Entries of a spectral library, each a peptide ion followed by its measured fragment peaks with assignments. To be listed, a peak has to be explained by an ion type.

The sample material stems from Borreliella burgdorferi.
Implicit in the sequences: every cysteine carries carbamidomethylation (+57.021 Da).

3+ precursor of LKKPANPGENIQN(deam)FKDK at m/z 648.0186
  pk 129.102 100.0 y1-H2O
  pk 130.086 5.3 y1-NH3
  pk 141.102 6.9 internal PA-CO
  pk 147.113 7.8 y1
  pk 155.082 2.6 internal PG
  pk 169.097 9.8 internal PA
  pk 242.187 13.8 b2
  pk 244.129 2.7 y2-H2O
  pk 257.197 4.0 internal KK
  pk 262.140 14.1 y2
  pk 276.171 2.7 internal FK
  pk 283.140 18.2 internal PAN
  pk 284.124 7.6 internal PGE
  pk 370.282 4.4 b3
  pk 372.225 4.2 y3-H2O
  pk 382.186 2.8 y6-NH3++
  pk 390.235 8.0 y3
  pk 391.199 4.5 internal N(deam)FK
  pk 398.168 9.8 internal NPGE
  pk 411.236 3.5 internal KPAN
  pk 506.225 3.2 internal N(deam)FKD
  pk 511.252 5.0 internal PGENI
  pk 525.292 8.7 b10++
  pk 537.304 28.3 y4
  pk 635.388 4.0 b6-NH3
  pk 639.313 3.2 internal PGENIQ
  pk 645.821 7.8 y11++
  pk 652.331 31.1 y5
  pk 652.415 10.9 b6
  pk 702.843 3.7 y12++
  pk 762.380 8.2 y6-H2O
  pk 763.366 24.2 y6-NH3
  pk 778.377 5.5 y14-NH3++
  pk 780.390 9.5 y6
  pk 786.888 13.9 y14++
  pk 842.423 4.0 y15-NH3++
  pk 850.935 8.3 y15++
  pk 893.476 7.0 y7
  pk 935.531 3.7 b9
  pk 990.486 3.0 y8-NH3
  pk 1007.517 11.4 y8
  pk 1049.571 12.1 b10
  pk 1136.561 3.2 y9
  pk 1193.583 5.5 y10
  pk 1273.612 4.4 y11-NH3
  pk 1290.634 15.5 y11
Estimated confidence: almost certain